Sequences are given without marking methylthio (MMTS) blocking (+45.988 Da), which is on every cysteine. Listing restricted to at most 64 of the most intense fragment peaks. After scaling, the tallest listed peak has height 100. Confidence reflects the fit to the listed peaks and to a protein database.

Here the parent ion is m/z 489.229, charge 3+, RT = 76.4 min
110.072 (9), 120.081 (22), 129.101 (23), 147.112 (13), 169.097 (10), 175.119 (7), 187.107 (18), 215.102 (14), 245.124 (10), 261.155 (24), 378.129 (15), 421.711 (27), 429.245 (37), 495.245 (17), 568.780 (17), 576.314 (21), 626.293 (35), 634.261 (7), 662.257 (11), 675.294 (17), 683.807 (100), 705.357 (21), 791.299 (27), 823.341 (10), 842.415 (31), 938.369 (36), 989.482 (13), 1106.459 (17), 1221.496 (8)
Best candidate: VDDFFHEFPANK [firm]
Calculated monoisotopic mass: 1464.6674 Da
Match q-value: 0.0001
From protein: Uncharacterized protein (POCTA_138.1.T0950147, A0A8S1WHA2)
Position in protein: 353-364
Neutral mass: 1464.665 Da
Residues whose order the peaks leave open: P9-A10
Annotation: 683.807 is y11^2; 429.245 is y4; 626.293 is y10^2; 842.415 is y7; 421.711 is y7^2; 261.155 is y2; 129.101 is y1-H2O; 120.081 is Imm-F; 705.357 is y6; 576.314 is y5; 187.107 is a2; 495.245 is y8^2; 675.294 is y11-NH3^2; 568.780 is y9^2; 378.129 is int(DDF); 215.102 is b2; 989.482 is y8; 147.112 is y1; 169.097 is int(PA); 110.072 is Imm-H

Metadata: The biological source of the sample is Paramecium triaurelia. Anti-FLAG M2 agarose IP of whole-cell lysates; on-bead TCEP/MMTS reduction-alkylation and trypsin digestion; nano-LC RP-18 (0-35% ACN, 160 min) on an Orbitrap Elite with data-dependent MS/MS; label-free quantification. Sample conditions: strain: 51; material: whole cells; time: about 1.5 h before onset of autogamy; extract: anti-FLAG immunoprecipitation. Digestion protease: trypsin. Source instrument: LTQ Orbitrap Elite.